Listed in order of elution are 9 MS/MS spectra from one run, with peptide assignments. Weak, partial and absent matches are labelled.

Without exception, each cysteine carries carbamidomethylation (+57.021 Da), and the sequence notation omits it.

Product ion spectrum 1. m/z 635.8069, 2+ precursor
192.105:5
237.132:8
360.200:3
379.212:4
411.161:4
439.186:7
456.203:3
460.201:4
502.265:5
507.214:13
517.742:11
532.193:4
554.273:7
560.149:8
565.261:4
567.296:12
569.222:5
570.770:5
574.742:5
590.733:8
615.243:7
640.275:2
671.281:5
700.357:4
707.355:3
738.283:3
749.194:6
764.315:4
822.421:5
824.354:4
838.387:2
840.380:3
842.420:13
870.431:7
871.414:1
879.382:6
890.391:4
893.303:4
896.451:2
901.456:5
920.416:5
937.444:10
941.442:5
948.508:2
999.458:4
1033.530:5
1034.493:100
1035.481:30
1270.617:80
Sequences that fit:
  HVPPPSSGHNEL	very likely
Precursor mass error: -8.6 ppm | Intensity explained: 48% | Bonds covered: 4 of 11 | Protein's organism: Periconia digitata
Interpreted peaks:
* 840.380 = y8
* 937.444 = y9
* 1034.493 = y10
* 517.742 = y10²⁺
* 237.132 = b2
* 896.451 = b9
* 920.416 = y9-NH3
* 1270.617 = p

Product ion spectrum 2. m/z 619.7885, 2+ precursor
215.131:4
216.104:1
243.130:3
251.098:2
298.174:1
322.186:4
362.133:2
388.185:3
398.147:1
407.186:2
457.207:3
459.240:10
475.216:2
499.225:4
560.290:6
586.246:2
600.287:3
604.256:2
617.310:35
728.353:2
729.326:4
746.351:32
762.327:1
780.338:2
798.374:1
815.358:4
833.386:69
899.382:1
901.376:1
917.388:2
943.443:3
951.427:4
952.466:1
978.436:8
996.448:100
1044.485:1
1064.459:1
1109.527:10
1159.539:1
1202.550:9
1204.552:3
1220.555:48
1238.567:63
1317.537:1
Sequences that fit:
  EIYSEGTHFR	near certain
Precursor mass error: -8.3 ppm | Intensity explained: 80% | Bonds covered: 9 of 9 | Protein's organism: Periconia digitata
Interpreted peaks:
* 322.186 = y2
* 459.240 = y3
* 560.290 = y4
* 617.310 = y5
* 746.351 = y6
* 833.386 = y7
* 996.448 = y8
* 1109.527 = y9
* 243.130 = b2
* 780.338 = b7
* 917.388 = b8
* 1064.459 = b9
* 600.287 = y5-NH3
* 728.353 = y6-H2O
* 729.326 = y6-NH3
* 815.358 = y7-H2O
* 978.436 = y8-H2O
* 388.185 = b3-H2O
* 475.216 = b4-H2O
* 604.256 = b5-H2O
* 762.327 = b7-H2O
* 899.382 = b8-H2O
* 1238.567 = p
* 251.098 = internal YS

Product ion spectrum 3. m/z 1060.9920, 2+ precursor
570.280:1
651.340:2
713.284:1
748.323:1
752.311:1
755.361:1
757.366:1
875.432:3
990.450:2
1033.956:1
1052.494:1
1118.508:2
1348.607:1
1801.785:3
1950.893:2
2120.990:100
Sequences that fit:
  YGQENGVELQQPQPTYNR	toss-up
Interpreted peaks:
* 875.432 = y7
* 748.323 = b7
* 990.450 = b9
* 1118.508 = b10
* 1052.494 = p-NH3²⁺
* 2120.990 = p

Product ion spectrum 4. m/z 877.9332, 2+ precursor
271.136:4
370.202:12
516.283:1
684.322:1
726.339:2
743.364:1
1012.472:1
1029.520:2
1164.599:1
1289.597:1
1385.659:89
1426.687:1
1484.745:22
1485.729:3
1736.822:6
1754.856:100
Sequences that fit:
  NGVVPGSDGAGTVESVGPR	very likely
Precursor mass error: -4.4 ppm | Intensity explained: 94% | Bonds covered: 5 of 18 | Protein's organism: Periconia digitata
Interpreted peaks:
* 1029.520 = y11
* 1385.659 = y15
* 1484.745 = y16
* 271.136 = b3
* 370.202 = b4
* 726.339 = b8
* 1012.472 = b12
* 1426.687 = b16
* 684.322 = y15-H2O²⁺
* 1754.856 = p

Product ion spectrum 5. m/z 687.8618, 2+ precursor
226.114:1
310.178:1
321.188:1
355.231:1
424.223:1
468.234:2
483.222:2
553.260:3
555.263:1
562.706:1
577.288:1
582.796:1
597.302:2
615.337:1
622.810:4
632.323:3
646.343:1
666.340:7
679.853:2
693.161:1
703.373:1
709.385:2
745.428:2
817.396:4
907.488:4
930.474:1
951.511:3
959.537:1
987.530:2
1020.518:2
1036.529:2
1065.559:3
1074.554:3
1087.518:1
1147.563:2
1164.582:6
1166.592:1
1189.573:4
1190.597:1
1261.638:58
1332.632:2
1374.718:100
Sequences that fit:
  LPQEQLIENYK	near certain
Precursor mass error: -7.3 ppm | Intensity explained: 82% | Bonds covered: 8 of 10 | Protein's organism: Periconia digitata
Interpreted peaks:
* 310.178 = y2
* 424.223 = y3
* 553.260 = y4
* 666.340 = y5
* 907.488 = y7
* 1036.529 = y8
* 1164.582 = y9
* 582.796 = y9²⁺
* 1261.638 = y10
* 709.385 = b6
* 951.511 = b8
* 1065.559 = b9
* 1147.563 = y9-NH3
* 622.810 = y10-NH3²⁺
* 321.188 = b3-H2O
* 1374.718 = p
* 355.231 = internal QLI
* 483.222 = internal PQEQ

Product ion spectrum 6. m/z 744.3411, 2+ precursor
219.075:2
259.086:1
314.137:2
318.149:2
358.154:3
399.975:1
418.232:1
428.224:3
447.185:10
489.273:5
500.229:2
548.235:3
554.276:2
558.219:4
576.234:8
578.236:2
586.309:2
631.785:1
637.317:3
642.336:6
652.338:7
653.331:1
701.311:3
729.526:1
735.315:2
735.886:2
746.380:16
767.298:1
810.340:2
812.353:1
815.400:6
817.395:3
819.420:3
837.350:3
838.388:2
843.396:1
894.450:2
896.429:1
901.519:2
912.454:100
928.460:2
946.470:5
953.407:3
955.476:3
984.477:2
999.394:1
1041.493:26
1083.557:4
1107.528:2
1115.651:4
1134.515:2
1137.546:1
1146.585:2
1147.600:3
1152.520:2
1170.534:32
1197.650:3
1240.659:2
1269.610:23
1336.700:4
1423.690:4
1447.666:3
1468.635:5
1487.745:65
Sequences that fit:
  SMVEEPYYAVSGR	near certain
Precursor mass error: -5.8 ppm | Intensity explained: 55% | Bonds covered: 8 of 12 | Protein's organism: Periconia digitata
Interpreted peaks:
* 418.232 = y4
* 489.273 = y5
* 652.338 = y6
* 815.400 = y7
* 912.454 = y8
* 1041.493 = y9
* 1170.534 = y10
* 1269.610 = y11
* 219.075 = b2
* 318.149 = b3
* 447.185 = b4
* 576.234 = b5
* 999.394 = b8
* 894.450 = y8-H2O
* 1152.520 = y10-H2O
* 558.219 = b5-H2O
* 548.235 = a5

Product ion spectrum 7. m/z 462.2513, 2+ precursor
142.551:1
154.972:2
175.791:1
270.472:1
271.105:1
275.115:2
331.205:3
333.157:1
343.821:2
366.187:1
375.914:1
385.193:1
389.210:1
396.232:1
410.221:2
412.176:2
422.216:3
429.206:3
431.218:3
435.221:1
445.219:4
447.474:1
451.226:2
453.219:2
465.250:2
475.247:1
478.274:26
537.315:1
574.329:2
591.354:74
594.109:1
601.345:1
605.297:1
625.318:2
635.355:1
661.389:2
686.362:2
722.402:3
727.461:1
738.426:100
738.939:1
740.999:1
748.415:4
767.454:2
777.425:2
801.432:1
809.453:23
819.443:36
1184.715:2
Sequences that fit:
  NAFLFGVR	near certain
Precursor mass error: -15.6 ppm | Intensity explained: 69% | Bonds covered: 5 of 7 | Protein's organism: Periconia digitata
Interpreted peaks:
* 331.205 = y3
* 478.274 = y4
* 591.354 = y5
* 738.426 = y6
* 809.453 = y7
* 333.157 = b3
* 574.329 = y5-NH3
* 429.206 = b4-NH3

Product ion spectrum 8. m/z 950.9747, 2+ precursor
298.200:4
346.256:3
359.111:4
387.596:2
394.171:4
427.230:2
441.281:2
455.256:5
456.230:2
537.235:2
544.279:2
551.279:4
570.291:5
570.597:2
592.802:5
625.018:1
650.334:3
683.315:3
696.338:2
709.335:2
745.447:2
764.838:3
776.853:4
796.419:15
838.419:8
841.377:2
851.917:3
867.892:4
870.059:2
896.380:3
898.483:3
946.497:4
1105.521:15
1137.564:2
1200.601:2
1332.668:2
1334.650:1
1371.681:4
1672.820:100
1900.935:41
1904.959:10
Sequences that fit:
  VEPGSVNIPLGEFPASCK	very likely
Precursor mass error: -2.7 ppm | Intensity explained: 64% | Bonds covered: 5 of 17 | Protein's organism: Periconia digitata
Interpreted peaks:
* 394.171 = y3
* 709.335 = y6
* 1105.521 = y10
* 1332.668 = y12
* 1672.820 = y16
* 796.419 = b8
* 1200.601 = y11-H2O
* 551.279 = b6-H2O
* 1900.935 = p

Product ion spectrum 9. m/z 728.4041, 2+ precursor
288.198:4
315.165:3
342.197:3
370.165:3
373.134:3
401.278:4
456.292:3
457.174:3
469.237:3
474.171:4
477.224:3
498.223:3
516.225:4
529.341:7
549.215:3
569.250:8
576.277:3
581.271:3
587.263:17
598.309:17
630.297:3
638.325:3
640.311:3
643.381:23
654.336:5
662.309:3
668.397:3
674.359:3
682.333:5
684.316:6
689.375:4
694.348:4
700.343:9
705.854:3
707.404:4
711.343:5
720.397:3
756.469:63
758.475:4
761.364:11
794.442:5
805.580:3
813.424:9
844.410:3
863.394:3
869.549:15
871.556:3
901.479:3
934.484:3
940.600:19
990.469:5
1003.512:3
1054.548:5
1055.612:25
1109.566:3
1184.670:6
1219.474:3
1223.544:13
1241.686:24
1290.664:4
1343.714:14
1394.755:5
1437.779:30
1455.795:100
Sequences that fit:
  LTGEDALINQIIR	near certain
Precursor mass error: -10.7 ppm | Intensity explained: 61% | Bonds covered: 10 of 12 | Protein's organism: Periconia digitata
Interpreted peaks:
* 288.198 = y2
* 401.278 = y3
* 529.341 = y4
* 643.381 = y5
* 756.469 = y6
* 869.549 = y7
* 940.600 = y8
* 1055.612 = y9
* 1184.670 = y10
* 1241.686 = y11
* 516.225 = b5
* 587.263 = b6
* 700.343 = b7
* 813.424 = b8
* 498.223 = b5-H2O
* 569.250 = b6-H2O
* 682.333 = b7-H2O
* 1455.795 = p
* 373.134 = internal GEDA

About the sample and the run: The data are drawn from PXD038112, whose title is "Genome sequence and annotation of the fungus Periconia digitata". Organism(s): Periconia digitata. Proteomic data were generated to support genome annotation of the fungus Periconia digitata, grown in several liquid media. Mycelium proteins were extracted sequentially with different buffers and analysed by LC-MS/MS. Recorded for this sample: strain: Y3 (CNCM I-4278); material: mycelium. Proteins were proteolysed with trypsin. Instrument = timsTOF Pro.